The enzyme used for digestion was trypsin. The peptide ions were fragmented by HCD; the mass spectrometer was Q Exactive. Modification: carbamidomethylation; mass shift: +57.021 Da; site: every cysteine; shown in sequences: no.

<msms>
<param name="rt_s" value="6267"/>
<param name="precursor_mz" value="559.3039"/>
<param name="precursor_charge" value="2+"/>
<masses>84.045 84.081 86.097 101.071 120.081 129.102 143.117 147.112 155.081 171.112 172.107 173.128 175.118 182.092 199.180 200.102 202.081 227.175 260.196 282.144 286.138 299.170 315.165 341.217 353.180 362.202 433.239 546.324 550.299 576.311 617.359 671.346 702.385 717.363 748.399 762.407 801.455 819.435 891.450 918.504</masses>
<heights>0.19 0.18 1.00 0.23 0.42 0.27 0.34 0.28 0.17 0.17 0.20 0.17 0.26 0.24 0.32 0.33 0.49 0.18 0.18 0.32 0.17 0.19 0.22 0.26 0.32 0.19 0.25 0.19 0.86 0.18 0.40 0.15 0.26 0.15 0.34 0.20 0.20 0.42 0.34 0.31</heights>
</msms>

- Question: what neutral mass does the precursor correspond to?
  1116.593 Da; that is (m/z − 1.00728) times 2.

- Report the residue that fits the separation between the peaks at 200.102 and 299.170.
  Subtraction gives 99.068, which matches the residue mass of valine (V) (99.068).

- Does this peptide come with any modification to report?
  The answer is no.

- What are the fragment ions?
  y1 (147.112); y3 (362.202); y4 (433.239); y5 (546.324); y6 (617.359); y7 (748.399); y8 (819.435); y9 (918.504); b2 (200.102); b3 (299.170); y1-H2O (129.102); b2-H2O (182.092); b3-NH3 (282.144); b4-NH3 (353.180); a1 (101.071); a2 (172.107); precursor-H2O(2+) (550.299); internal AV-CO (143.117); internal AV (171.112); immonium Q-NH3 (84.045); immonium K-NH3 (84.081); immonium L/I (86.097)

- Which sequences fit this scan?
  QAVAMAIASQK (99%)

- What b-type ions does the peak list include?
  b2 and b3.

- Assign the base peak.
  m/z 86.097 represents immonium L/I, namely the immonium ion of leucine or isoleucine.